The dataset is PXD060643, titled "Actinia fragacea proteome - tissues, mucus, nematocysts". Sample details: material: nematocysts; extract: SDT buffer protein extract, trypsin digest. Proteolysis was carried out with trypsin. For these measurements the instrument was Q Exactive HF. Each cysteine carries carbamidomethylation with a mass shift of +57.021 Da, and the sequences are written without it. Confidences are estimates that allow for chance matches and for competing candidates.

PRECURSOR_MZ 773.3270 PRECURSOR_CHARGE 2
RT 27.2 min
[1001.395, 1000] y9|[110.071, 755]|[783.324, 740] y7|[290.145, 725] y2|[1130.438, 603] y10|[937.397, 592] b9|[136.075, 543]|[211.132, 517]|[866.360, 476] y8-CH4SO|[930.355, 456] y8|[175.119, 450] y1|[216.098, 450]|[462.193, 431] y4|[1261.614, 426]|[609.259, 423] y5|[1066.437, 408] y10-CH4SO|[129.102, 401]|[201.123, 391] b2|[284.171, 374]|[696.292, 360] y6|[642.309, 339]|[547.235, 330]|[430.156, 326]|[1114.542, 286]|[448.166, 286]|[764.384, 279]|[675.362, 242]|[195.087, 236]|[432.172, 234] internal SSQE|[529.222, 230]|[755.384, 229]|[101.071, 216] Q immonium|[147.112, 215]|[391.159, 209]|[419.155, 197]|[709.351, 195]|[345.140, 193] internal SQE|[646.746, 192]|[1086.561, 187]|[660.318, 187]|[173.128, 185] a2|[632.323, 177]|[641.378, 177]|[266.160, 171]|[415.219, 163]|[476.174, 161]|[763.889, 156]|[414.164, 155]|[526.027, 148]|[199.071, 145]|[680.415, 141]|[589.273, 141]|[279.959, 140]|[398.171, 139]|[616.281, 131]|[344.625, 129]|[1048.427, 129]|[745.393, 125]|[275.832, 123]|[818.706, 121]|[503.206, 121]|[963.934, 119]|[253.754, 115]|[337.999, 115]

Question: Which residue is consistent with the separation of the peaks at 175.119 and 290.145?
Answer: With a residue mass of 115.027, aspartate (D) matches the gap of 115.026.

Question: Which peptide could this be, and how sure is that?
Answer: LSSQEAM(+15.99)SSFGDDR
Match confidence: very strong, 99%

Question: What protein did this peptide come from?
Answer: Propionyl-CoA carboxylase alpha chain, mitochondrial (LOC116286391, A0A6P8GWY6, Actinia tenebrosa), residues 228 to 241.

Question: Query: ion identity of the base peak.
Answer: m/z 1001.395 represents y9, namely the last 9 residues (AMSSFGDDR), charge 1+.